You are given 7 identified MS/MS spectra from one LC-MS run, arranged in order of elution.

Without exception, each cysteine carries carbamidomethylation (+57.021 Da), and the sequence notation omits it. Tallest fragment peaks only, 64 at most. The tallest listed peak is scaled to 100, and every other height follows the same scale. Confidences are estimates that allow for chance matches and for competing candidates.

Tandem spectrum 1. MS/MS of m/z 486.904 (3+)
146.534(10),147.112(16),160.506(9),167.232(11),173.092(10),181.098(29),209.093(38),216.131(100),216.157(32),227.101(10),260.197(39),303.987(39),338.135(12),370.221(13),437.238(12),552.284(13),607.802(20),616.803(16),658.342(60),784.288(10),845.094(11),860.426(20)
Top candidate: EPETESKPGEDLK (99%)
Share of listed intensity explained: 45%
Assignments:
| m/z | ion |
|---|---|
| 147.112 | y1 |
| 209.093 | b2-H2O |
| 227.101 | b2 |
| 260.197 | y2 |
| 338.135 | b3-H2O |
| 437.238 | y8++ |
| 552.284 | y10++ |
| 607.802 | y11-H2O++ |
| 616.803 | y11++ |
| 658.342 | y6 |

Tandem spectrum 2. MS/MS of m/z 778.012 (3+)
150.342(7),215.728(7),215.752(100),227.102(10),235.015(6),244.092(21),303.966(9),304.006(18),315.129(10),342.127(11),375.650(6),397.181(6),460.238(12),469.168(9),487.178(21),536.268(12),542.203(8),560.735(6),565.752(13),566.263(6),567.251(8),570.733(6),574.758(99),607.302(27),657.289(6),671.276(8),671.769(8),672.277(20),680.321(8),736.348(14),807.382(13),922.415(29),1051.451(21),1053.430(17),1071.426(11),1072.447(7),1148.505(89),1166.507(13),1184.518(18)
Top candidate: GDAAGDPGNQTSIPEDAEASGGSTK (90%)
Share of listed intensity explained: 64%
Assignments:
| m/z | ion |
|---|---|
| 227.102 | int(PE) |
| 244.092 | b3 |
| 315.129 | b4 |
| 342.127 | int(PED) |
| 397.181 | int(PGNQ) |
| 469.168 | b6-H2O |
| 487.178 | b6 |
| 536.268 | y6 |
| 565.752 | y12-H2O++ |
| 574.758 | y12++ |
| 607.302 | y7 |
| 736.348 | y8 |
| 807.382 | y9 |
| 922.415 | y10 |
| 1051.451 | y11 |
| 1053.430 | b12-H2O |
| 1071.426 | b12 |
| 1148.505 | y12 |
| 1166.507 | b13-H2O |
| 1184.518 | b13 |

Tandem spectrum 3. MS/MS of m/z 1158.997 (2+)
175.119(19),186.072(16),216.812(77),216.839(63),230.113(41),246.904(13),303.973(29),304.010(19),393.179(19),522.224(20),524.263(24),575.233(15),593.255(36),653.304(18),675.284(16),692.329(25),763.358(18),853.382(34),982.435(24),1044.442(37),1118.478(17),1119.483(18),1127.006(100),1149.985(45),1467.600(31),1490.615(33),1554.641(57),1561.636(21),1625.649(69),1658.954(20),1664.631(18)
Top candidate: TQYEAVASSNM(ox)HEAEEWYR (99%)
Share of listed intensity explained: 54%
Assignments:
| m/z | ion |
|---|---|
| 175.119 | y1 |
| 230.113 | b2 |
| 393.179 | b3 |
| 522.224 | b4 |
| 524.263 | y3 |
| 593.255 | b5 |
| 653.304 | y4 |
| 692.329 | b6 |
| 763.358 | b7 |
| 853.382 | y6 |
| 982.435 | y7 |
| 1044.442 | y17++ |
| 1119.483 | y8 |
| 1149.985 | parent-H2O++ |
| 1467.600 | y11 |
| 1554.641 | y12 |
| 1625.649 | y13 |

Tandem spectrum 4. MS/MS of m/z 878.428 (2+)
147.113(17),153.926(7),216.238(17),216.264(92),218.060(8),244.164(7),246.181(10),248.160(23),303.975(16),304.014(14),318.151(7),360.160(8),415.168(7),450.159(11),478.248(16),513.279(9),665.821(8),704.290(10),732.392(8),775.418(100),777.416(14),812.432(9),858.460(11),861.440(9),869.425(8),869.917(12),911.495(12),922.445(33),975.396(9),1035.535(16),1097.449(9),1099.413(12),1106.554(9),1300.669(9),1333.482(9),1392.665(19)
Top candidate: ISYGNDALM(ox)PSLTETK (90%)
Share of listed intensity explained: 46%
Assignments:
| m/z | ion |
|---|---|
| 147.113 | y1 |
| 248.160 | y2 |
| 450.159 | int(YGND) |
| 478.248 | y4 |
| 704.290 | b7-NH3 |
| 775.418 | y7 |
| 858.460 | y8-CH4SO |
| 869.425 | parent-H2O++ |
| 869.917 | parent-NH3++ |
| 922.445 | y8 |
| 1035.535 | y9 |
| 1392.665 | y13 |

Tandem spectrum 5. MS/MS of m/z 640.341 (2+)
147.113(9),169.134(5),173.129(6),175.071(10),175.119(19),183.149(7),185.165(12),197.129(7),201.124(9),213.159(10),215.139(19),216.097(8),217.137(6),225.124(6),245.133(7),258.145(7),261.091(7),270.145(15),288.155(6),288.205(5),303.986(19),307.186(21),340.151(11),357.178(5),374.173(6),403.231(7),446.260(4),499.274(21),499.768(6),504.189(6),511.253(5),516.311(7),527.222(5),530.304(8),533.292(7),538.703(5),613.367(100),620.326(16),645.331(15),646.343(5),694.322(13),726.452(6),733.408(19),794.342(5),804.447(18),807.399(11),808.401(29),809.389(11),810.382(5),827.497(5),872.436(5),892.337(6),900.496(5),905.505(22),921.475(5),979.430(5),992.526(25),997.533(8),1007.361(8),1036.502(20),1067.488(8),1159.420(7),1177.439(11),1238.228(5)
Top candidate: SSLSTALSSGLEK (99%)
Share of listed intensity explained: 19%
Assignments:
| m/z | ion |
|---|---|
| 147.113 | y1 |
| 175.071 | b2 |
| 258.145 | y2-H2O |
| 270.145 | b3-H2O |
| 288.155 | b3 |
| 357.178 | b4-H2O |
| 446.260 | y4 |
| 533.292 | y5 |
| 620.326 | y6 |
| 733.408 | y7 |
| 804.447 | y8 |
| 992.526 | y10 |
Apparently also in the isolation window: SQSSHSYDDSTLPLIDR, charge 3, m/z 640.97; its peaks: y1 175.119, b2 216.097, y3 403.231, y4 516.311, b5 527.222, y5 613.367, y6 726.452, y7 827.497, b8 892.337

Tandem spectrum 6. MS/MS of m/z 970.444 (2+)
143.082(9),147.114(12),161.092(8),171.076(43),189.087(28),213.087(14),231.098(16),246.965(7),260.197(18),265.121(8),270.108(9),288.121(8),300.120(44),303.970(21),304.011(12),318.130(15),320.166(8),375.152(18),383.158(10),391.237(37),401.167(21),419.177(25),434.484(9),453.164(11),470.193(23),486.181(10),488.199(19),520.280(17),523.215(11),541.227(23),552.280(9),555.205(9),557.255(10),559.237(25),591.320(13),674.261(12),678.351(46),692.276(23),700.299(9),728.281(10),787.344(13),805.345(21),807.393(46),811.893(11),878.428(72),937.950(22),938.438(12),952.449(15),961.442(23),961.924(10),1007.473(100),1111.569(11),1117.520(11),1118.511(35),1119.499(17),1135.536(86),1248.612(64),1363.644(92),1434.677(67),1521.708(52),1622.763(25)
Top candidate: STETSADLQEAESAEMLK (99%)
Share of listed intensity explained: 79%
Assignments:
| m/z | ion |
|---|---|
| 147.114 | y1 |
| 161.092 | a2 |
| 171.076 | b2-H2O |
| 189.087 | b2 |
| 213.087 | int(TE-H2O) |
| 231.098 | int(TE) |
| 260.197 | y2 |
| 270.108 | int(AES-H2O) |
| 288.121 | int(AES) |
| 300.120 | b3-H2O |
| 318.130 | b3 |
| 375.152 | int(TSAD) |
| 391.237 | y3 |
| 401.167 | b4-H2O |
| 419.177 | b4 |
| 488.199 | b5-H2O |
| 520.280 | y4 |
| 559.237 | b6-H2O |
| 591.320 | y5 |
| 674.261 | b7-H2O |
| 678.351 | y6 |
| 692.276 | b7 |
| 787.344 | b8-H2O |
| 807.393 | y7 |
| 811.893 | y15++ |
| 878.428 | y8 |
| 961.442 | parent-H2O++ |
| 961.924 | parent-NH3++ |
| 1007.473 | y9 |
| 1117.520 | y10-H2O |
| 1118.511 | y10-NH3 |
| 1135.536 | y10 |
| 1248.612 | y11 |
| 1363.644 | y12 |
| 1434.677 | y13 |
| 1521.708 | y14 |
| 1622.763 | y15 |

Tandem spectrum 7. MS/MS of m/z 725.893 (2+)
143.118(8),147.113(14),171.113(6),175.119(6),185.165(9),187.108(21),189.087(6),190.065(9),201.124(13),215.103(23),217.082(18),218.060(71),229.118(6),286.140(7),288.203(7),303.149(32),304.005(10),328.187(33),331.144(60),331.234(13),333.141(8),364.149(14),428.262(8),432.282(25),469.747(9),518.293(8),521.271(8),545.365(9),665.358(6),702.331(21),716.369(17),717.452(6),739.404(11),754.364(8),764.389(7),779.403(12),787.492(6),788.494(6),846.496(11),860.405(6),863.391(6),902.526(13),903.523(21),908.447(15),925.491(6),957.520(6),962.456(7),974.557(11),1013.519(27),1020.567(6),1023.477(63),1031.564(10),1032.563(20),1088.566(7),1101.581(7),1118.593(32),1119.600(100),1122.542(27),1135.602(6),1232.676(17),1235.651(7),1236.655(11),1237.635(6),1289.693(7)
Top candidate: SEFLQESSLVLAK (90%)
Share of listed intensity explained: 11%
Assignments:
| m/z | ion |
|---|---|
| 147.113 | y1 |
| 189.087 | a2 |
| 201.124 | y2-NH3 |
| 217.082 | b2 |
| 331.234 | y3 |
| 364.149 | b3 |
| 717.452 | y7 |
| 846.496 | y8 |
| 957.520 | y9-NH3 |
| 974.557 | y9 |
Apparently also in the isolation window: VDLVDENFTELR, charge 2, m/z 725.37; its peaks: y1 175.119, b2 215.103, y2 288.203, b3 328.187, y4 518.293, y5 665.358, y6 779.403, y7 908.447, y8 1023.477, y9 1122.542

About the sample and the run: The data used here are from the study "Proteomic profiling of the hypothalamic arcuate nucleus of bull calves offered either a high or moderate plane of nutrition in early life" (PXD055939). The sample was taken from Bos taurus. Experimental condition: material: hypothalamic arcuate nucleus. enzyme=trypsin. Fragment spectra were generated by HCD and measured on Q Exactive HF.